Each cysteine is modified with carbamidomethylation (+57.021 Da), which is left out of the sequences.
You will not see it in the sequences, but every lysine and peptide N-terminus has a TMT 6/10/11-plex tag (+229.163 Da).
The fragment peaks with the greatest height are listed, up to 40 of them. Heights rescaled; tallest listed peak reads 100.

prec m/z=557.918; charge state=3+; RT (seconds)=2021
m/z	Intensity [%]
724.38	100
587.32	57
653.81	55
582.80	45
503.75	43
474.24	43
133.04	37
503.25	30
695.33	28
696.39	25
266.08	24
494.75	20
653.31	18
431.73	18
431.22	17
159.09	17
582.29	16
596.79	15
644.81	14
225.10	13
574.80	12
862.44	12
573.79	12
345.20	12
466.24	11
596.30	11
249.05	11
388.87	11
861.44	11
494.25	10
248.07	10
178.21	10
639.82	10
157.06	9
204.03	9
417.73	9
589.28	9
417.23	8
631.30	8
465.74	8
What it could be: {"DELHHSGWNTCS": 0.99}
PTMs: only the fixed ones
Elemental formula: C67[13C]4H103N20[15N]O24S
Explained intensity: 57%
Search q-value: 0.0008
Observed mass: 1670.732 Da
Peptide ends: one end was not made by the enzyme
Residues the ladder does not order: S6-G7, C11-S12
Ion assignments: 266.08 -> y_2, 345.20 -> b_1, 474.24 -> b_2, 587.32 -> b_3, 724.38 -> b_4, 861.44 -> b_5, 431.22 -> b_5 2+, 503.25 -> b_7 2+, 596.30 -> b_8 2+, 653.31 -> b_9 2+, 248.07 -> y_2-H2O, 465.74 -> b_6-H2O 2+, 494.25 -> b_7-H2O 2+, 696.39 -> a_4, 225.10 -> internal-HS, 133.04 -> immonium C(cam), 159.09 -> immonium W, 431.73 -> b_5 2+ iso1, 596.79 -> b_8 2+ iso1

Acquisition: The sample under study is from Mus musculus. Recorded for this sample: run type: fraction series; material: liver; genotype: Hlcs floxed; time: 24 h fasted; tmt mix: eGFP-injected control and iCre-injected Hlcs liver knockout; fraction: 12. The proteins were cleaved with trypsin. Instrument: Orbitrap Fusion Lumos (fragmentation by HCD).